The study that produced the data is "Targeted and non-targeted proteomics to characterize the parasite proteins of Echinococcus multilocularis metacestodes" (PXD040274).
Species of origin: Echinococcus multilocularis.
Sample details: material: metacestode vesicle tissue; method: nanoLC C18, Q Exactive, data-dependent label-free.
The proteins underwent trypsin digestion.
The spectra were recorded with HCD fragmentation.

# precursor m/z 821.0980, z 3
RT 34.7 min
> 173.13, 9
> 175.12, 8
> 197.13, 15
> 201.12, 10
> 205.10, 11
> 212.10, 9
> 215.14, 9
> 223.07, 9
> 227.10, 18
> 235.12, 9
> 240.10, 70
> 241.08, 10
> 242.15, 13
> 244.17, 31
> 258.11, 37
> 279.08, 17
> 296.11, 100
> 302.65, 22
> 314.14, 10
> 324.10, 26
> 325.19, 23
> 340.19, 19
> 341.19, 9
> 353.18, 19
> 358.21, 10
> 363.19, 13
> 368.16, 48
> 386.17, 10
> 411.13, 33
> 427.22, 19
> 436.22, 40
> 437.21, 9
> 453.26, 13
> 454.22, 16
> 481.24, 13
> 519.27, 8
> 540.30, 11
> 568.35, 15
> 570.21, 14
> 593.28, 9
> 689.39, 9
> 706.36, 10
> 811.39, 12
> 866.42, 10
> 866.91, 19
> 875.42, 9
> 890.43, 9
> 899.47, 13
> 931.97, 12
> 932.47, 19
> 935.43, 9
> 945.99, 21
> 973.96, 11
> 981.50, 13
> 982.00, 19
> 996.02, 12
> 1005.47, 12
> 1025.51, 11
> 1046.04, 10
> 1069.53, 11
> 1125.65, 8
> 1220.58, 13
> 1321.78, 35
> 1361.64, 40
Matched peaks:
m/z 244.17: y2+ +PK
m/z 358.21: y3+ +N
m/z 568.35: y5+ +PL
m/z 899.47: y8+ +TET
m/z 1125.65: y10+ +LL
m/z 1321.78: y12+ +PV
m/z 945.99: y17++
m/z 1046.04: y19++ +TV
m/z 258.11: b2+ +EQ
m/z 996.02: b18++
m/z 341.19: y3-NH3+
m/z 240.10: b2-H2O+
m/z 241.08: b2-NH3+
m/z 353.18: b3-H2O+
m/z 454.22: b4-H2O+
m/z 325.19: internal PLN
Best match: EQLTVSSEEHPVLLTETPLNPK (90%)
Modified residues: none | Chemical formula: C108H177N27O38 | Theoretical neutral mass: 2460.2748 Da | Intensity explained: 30% | Bonds covered: 10 of 21 | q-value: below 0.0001 | Protein: Beta centractin (EmuJ_000994000, A0A068YIV9) | Precursor neutral mass: 2460.272 Da | Order taken from the database: E1-Q2, T4-V5, S6-H10, P11-V12, T15-T17, P21-K22